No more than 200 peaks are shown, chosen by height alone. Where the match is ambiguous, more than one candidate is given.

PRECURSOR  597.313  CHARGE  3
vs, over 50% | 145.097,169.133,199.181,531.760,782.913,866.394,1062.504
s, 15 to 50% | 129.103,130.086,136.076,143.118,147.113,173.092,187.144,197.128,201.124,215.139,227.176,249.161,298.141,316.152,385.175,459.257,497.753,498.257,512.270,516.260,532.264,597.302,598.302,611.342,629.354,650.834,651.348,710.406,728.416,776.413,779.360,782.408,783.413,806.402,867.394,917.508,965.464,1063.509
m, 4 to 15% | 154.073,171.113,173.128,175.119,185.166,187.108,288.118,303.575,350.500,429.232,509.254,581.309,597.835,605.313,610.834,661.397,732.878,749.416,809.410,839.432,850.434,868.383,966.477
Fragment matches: 866.394 is y7; 1062.504 is y9; 531.760 is y9++; 867.394 is y7 iso1; 498.257 is b5-H2O; 129.103 is y1-H2O; 147.113 is y1; 201.124 is b2; 532.264 is y9++ iso1; 965.464 is y8; 611.342 is b6-H2O; 1063.509 is y9 iso1; 629.354 is b6; 779.360 is y6; 316.152 is b3; 298.141 is b3-H2O; 130.086 is y1-NH3; 516.260 is b5; 728.416 is b7; 710.406 is b7-H2O; 173.128 is a2; 605.313 is y5; 429.232 is int(DVTL)
Candidate: LSDVTLVPVSC(pam)SELEK
P(correct): 0.99
Alternatives: none in contention
Molecular formula: C77H132N18O28S; Calculated mass: 1788.9179 Da; Intensity explained: 43%; Bonds covered: 10 of 15; Source protein: Putative hydrolase DDAH2 (DDAH2, Q3SX44); Residues: 252-267; Protein's organism: Bos taurus; Measured neutral mass: 1788.917 Da

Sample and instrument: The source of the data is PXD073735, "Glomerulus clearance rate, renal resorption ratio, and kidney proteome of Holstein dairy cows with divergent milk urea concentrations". The analysed material came from Bos taurus. Sample details: strain: German Holstein; material: kidney cortex and medulla; medium: total mixed ration, 15% crude protein. Protein digestion was performed with trypsin. Recorded on Q Exactive HF.